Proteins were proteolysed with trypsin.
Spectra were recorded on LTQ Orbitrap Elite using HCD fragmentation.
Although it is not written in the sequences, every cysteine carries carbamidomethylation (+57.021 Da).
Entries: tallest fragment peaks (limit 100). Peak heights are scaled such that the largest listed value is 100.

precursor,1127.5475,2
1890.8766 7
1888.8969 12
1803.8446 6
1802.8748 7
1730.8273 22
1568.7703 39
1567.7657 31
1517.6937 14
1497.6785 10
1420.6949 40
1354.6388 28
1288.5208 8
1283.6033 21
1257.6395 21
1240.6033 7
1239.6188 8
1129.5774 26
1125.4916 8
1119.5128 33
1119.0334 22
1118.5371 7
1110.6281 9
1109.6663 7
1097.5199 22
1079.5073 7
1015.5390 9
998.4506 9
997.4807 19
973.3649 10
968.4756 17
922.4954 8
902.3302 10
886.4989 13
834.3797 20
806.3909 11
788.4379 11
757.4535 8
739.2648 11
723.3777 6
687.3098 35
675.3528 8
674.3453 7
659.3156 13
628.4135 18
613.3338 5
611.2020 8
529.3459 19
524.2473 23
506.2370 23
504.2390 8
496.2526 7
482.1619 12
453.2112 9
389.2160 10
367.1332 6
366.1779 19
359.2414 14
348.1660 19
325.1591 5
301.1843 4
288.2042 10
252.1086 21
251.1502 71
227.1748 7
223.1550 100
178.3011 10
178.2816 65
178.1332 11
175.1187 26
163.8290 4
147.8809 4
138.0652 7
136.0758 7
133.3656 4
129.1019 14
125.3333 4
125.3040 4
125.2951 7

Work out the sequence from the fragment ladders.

Precursor record: m/z 1127.5475 | charge 2+ | neutral mass 2253.080 Da.

The y ions, taken from the C-terminus, build up from water plus a proton (19.018):
y1 175.1187: +156.1009 = R
y2 288.2042: +113.0855 = L/I
y3 359.2414: +71.0372 = A
y5 529.3459: +170.1045 = maybe A + V, or G + L/I; order not shown
y6 628.4135: +99.0676 = V
y7 757.4535: +129.0400 = E
y8 886.4989: +129.0454 = E
y9 1015.5390: +129.0401 = E
y10 1129.5774: +114.0384 = N
y11 1257.6395: +128.0621 = Q
y12 1420.6949: +163.0554 = Y
y13 1567.7657: +147.0708 = F
y14 1730.8273: +163.0616 = Y
y16 1888.8969: +158.0696 = maybe A + S, or G + T; order not shown
Going from the last y ion to the whole peptide (MH+): 365.19 = residues not identified by this step

The b-ion series, read from the N-terminus, with a start of 1.007 (one proton):
b2 251.1502: +250.1429 = maybe H + L/I; order not shown
b3 366.1779: +115.0277 = D
b4 453.2112: +87.0333 = S
b5 524.2473: +71.0361 = A
b6 687.3098: +163.0625 = Y
b7 834.3797: +147.0699 = F
b9 1125.4916: +291.1119 = maybe Q + Y; order not shown

Together the steps give [250.1429 Da]DSAYFYQNEEEV[170.1045 Da]ALR, with each open stretch written as its mass. Read L as L or I.

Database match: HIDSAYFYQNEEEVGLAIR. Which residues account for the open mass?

HI weighs 250.143, for the gap of 250.1429.
GL weighs 170.106, for the gap of 170.1045.
Peptide mass: 2253.070 Da (calculated).

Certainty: 99%
Labelled peaks: a2 223.16 | b2 251.15 | y12 1420.69 | y13+i 1568.77 | b6 687.31 | y13 1567.77 | y1 175.12 | y10 1129.58 | b5 524.25 | b5-H2O 506.24 | y14 1730.83 | precursor-NH3^2 1119.03 | y11 1257.64 | b7 834.38 | y5 529.35 | b3 366.18 | b3-H2O 348.17 | y6 628.41 | y3 359.24 | a6 659.32 | y8 886.50 | y16 1888.90 | y2 288.20 | b4 453.21 | y9 1015.54 | y7 757.45 | b9 1125.49 | y11-H2O 1239.62 | a5 496.25 | precursor-H2O^2 1118.54 | y11-NH3 1240.60 | immonium Y 136.08